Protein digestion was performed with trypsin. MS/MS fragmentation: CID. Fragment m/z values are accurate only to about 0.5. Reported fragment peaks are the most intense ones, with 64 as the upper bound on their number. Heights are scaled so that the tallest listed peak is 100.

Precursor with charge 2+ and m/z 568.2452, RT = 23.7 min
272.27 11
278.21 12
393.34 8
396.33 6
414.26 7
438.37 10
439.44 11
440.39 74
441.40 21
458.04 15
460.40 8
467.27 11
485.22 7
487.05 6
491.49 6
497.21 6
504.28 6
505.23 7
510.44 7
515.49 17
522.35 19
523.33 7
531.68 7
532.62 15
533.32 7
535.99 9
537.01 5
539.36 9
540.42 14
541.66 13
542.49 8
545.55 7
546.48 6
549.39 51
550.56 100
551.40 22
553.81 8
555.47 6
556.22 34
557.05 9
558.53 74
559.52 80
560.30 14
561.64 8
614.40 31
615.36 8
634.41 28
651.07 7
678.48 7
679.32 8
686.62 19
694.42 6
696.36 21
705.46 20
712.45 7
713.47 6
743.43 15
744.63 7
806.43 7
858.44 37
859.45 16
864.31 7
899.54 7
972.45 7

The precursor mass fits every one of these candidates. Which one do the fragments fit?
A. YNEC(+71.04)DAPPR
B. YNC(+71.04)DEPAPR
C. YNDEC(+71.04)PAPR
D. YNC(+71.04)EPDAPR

C: YNDEC(+71.04)PAPR. b and y ions matched to peaks: 9 for A, 8 for B, 12 for C and 9 for D.

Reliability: 0.90
Marked peaks: y2 at 272.27 | b2 at 278.21 | b3 at 393.34 | y4 at 440.39 | y4 iso1 at 441.40 | b4-H2O at 504.28 | b4-NH3 at 505.23 | b4 at 522.35 | b4 iso1 at 523.33 | prec-H2O²⁺ at 559.52 | y5 at 614.40 | y5 iso1 at 615.36 | b5-NH3 at 679.32 | b5 at 696.36 | y6 at 743.43 | y7 at 858.44 | y7 iso1 at 859.45 | b7 at 864.31 | y8 at 972.45